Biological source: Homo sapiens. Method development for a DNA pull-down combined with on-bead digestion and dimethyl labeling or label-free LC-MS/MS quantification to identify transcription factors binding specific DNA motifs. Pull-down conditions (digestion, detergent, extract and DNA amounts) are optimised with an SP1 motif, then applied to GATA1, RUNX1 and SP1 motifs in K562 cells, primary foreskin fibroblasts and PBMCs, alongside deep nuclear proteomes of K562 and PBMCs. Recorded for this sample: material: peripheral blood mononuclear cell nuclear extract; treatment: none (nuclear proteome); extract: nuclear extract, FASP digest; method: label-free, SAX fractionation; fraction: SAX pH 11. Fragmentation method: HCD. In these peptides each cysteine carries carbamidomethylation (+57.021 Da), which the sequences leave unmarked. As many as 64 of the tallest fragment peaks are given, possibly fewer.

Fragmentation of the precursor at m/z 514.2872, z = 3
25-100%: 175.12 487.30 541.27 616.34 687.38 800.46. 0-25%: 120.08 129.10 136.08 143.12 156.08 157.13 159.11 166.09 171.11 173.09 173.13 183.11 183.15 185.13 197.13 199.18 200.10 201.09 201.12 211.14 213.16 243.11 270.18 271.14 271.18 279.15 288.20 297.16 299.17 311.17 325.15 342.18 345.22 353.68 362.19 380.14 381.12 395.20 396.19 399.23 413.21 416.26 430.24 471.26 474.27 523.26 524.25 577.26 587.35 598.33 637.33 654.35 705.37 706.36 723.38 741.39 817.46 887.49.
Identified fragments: 175.12 [y1+]; 288.20 [y2+]; 416.26 [y3+]; 487.30 [y4+]; 616.34 [y5+]; 687.38 [y6+]; 800.46 [y7+]; 887.49 [y8+]; 243.11 [b2+]; 342.18 [b3+]; 413.21 [b4+]; 541.27 [b5+]; 654.35 [b6+]; 741.39 [b7+]; 271.18 [y2-NH3+]; 399.23 [y3-NH3+]; 598.33 [y5-H2O+]; 325.15 [b3-NH3+]; 395.20 [b4-H2O+]; 396.19 [b4-NH3+]; 523.26 [b5-H2O+]; 524.25 [b5-NH3+]; 637.33 [b6-NH3+]; 723.38 [b7-H2O+]; 143.12 [int. VA-CO]; 157.13 [int. LA-CO]; 171.11 [int. VA]; 173.09 [int. AE-CO]; 173.13 [int. LS-CO]; 183.11 [int. LS-H2O]; 185.13 [int. LA]; 200.10 [int. AQ]; 201.09 [int. AE]; 201.12 [int. LS]; 299.17 [int. VAQ]
Putative peptide: QNVAQLSLAEAQLR (very strong, 99%)
Modified residues: none; Chemical formula: C65H113N21O22; Calculated monoisotopic mass: 1539.8369 Da; Intensity explained: 73%; Backbone bonds with an ion: 12 of 13; From protein: Fermitin family homolog 3 (FERMT3, Q86UX7); Residues: 529-542; Order not shown by the fragments: Q1-N2